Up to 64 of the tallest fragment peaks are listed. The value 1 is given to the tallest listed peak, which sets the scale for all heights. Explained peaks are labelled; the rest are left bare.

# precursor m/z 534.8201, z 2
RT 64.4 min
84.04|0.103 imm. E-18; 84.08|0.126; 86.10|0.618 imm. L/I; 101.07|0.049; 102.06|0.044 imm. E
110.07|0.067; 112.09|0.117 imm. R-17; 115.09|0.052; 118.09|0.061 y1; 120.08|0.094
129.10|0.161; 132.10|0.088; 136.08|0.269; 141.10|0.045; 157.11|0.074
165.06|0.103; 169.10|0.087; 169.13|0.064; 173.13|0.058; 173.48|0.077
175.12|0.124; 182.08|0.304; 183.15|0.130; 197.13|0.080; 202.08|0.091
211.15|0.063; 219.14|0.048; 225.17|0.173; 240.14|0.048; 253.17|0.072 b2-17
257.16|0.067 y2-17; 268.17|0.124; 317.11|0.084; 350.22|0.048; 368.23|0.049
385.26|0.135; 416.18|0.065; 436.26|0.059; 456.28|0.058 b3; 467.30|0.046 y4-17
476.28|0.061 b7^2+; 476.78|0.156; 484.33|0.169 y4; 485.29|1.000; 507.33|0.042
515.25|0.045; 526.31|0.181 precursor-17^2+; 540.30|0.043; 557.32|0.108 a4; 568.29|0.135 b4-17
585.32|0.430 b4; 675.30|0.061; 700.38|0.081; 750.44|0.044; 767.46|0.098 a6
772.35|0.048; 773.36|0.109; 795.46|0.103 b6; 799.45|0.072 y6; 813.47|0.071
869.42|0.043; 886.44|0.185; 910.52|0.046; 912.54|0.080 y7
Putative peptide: RLWEPLRV
Chance of being right: 99%
Not ruled out: none
Intensity explained: 34%
Bonds covered: 6 of 7

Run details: Sample species: Homo sapiens. Recorded for this sample: run type: fraction series; strain: SK-N-MC expressing HLA-A*02:01; material: cells; health: Ewing sarcoma; treatment: interferon gamma; dose: 100 IU/mL; time: 24 h; extract: HLA class I peptides (bb7.2 immunoprecipitation); fraction: 6. Protease: none. Acquisition details: instrument Orbitrap Fusion, fragmentation HCD.